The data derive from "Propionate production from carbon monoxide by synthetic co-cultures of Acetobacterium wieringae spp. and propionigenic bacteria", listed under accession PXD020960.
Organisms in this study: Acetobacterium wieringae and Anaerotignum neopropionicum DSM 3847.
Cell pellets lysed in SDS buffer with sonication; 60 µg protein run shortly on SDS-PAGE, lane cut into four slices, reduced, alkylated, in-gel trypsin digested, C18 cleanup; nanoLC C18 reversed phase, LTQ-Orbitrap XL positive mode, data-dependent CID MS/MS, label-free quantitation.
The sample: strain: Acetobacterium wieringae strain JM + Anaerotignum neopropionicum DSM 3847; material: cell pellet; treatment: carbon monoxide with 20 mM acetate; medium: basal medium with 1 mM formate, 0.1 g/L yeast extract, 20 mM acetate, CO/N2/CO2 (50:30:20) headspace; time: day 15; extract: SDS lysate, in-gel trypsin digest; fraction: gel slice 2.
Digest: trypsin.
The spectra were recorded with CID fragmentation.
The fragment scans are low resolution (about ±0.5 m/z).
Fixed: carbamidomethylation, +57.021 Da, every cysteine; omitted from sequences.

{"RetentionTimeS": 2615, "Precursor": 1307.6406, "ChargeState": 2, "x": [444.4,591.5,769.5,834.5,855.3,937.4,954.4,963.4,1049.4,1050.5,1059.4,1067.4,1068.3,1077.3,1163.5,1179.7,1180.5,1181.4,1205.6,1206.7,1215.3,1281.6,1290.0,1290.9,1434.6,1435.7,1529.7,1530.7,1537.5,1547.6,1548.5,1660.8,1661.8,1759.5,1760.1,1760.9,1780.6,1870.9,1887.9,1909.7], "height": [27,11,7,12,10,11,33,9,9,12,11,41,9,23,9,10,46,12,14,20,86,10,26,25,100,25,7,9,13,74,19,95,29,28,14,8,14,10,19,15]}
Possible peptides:
1) ANPDESLQVLLDNQNEENFPLSK | 99%
Modifications: none; From protein: Putative thiamine biosynthesis protein (CLNEO_01630, A0A136WHW1); Location: 265-287; Taxon: Anaerotignum neopropionicum; Observed mass: 2613.267 Da; Order not fixed by the main ion series: A1-N2, P3-L7, D12-N13, P20-K23
Fragment annotation:
444.4 → y4
591.5 → y5
769.5 → b14²⁺
834.5 → y7
855.3 → b8
937.4 → b9-NH3
954.4 → b9
963.4 → y8
1049.4 → b10-H2O
1050.5 → b10-NH3
1059.4 → y9-H2O
1067.4 → b10
1068.3 → b10 iso1
1077.3 → y9
1163.5 → b11-NH3
1180.5 → b11
1181.4 → b11 iso1
1205.6 → y10
1215.3 → y21²⁺
1434.6 → y12
1435.7 → y12 iso1
1529.7 → y13-H2O
1530.7 → y13-NH3
1537.5 → b14
1547.6 → y13
1548.5 → y13 iso1
1660.8 → y14
1661.8 → y14 iso1
1759.5 → y15
1780.6 → b16
1870.9 → y16-NH3
1887.9 → y16
1909.7 → b17